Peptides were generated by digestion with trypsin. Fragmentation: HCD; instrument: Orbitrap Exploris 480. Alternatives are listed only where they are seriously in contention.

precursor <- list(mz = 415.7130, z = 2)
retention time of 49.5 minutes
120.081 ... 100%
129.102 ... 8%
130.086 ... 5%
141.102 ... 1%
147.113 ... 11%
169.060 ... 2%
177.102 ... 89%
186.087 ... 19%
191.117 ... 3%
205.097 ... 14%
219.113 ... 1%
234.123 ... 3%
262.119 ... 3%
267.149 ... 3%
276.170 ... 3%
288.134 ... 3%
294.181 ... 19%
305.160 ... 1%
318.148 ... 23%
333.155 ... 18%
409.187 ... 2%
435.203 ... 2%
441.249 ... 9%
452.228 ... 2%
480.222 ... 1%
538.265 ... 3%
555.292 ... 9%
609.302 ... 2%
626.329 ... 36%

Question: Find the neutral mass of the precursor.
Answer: 829.411 Da, the result of (m/z minus 1.00728) times 2.

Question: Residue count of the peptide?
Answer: 7 residues long.

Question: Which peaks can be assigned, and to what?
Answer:
147.113	y1 +K
294.181	y2 +F
441.249	y3 +F
555.292	y4 +N
626.329	y5 +A
205.097	b2 +GF
129.102	y1-H2O
130.086	y1-NH3
276.170	y2-H2O
538.265	y4-NH3
609.302	y5-NH3
177.102	a2
186.087	int. AN
191.117	int. FA-CO
219.113	int. FA
234.123	int. NF-CO
262.119	int. NF
333.155	int. FAN
409.187	int. NFF
480.222	int. FANF
120.081	immonium F

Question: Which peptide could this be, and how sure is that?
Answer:
1) GFANFFK (very high)

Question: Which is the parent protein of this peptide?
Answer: ferroxidase (HID58_068537, A0ABQ7ZLY7, Brassica napus), residues 120 to 126; the same sequence is also encoded elsewhere (other genes: 3).

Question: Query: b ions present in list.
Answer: b2.

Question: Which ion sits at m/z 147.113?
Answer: The ion y1 accounts for m/z 147.113: the last residue (K), charge 1+.

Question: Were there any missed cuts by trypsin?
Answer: No site was missed.